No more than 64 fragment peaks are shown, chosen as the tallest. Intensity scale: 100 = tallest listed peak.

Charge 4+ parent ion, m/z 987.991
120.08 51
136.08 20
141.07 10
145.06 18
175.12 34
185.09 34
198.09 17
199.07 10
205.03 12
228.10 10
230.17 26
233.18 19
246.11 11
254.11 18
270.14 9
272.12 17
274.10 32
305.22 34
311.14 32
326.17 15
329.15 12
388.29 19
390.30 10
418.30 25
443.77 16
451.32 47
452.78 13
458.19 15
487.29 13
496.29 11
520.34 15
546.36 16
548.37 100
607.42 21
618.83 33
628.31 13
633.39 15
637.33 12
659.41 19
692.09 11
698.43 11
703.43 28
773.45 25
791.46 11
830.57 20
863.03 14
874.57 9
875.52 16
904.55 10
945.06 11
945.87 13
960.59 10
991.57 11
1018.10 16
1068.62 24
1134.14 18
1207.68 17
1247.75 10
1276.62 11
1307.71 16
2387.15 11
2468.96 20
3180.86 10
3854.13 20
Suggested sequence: [Acetyl]-AASGESGTSGGGGSTEEAFMTFYSEVK[TMTpro]QIEK[TMTpro]R
Certainty: 90%
Runners-up: none in contention
Monoisotopic mass: 3947.9344 Da | Intensity explained: 37% | Backbone bonds with an ion: 12 of 31 | Source protein: DnaJ homolog subfamily C member 8 (DNAJC8, O75937) | Position in protein: 2-33 | Observed mass: 3947.935 Da | Order not shown by the fragments: A1-A2, S6-E16, E17-A18, F22-Y23, S24-E30
Assignments: imm. F = 120.08 | imm. Y = 136.08 | y1 = 175.12 | b2 = 185.09 | int(SGT-H2O) = 228.10 | int(SGT) = 246.11 | b3-H2O = 254.11 | b3 = 272.12 | int(SGE) = 274.10 | whole tag = 305.22 | b4-H2O = 311.14 | b4 = 329.15 | b5 = 458.19 | y2 = 607.42 | y9++ = 863.03 | y5-NH3 = 960.59 | y11++ = 1018.10 | y12++ = 1068.62 | y13++ = 1134.14 | y14++ = 1207.68 | y16++ = 1307.71

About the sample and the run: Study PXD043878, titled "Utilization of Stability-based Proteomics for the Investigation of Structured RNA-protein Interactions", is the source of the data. Derived from Homo sapiens. Recorded for this sample: strain: LNCaP; material: nuclear lysate. Protease used: trypsin. Fragment spectra were generated by HCD and measured on Orbitrap Exploris 480.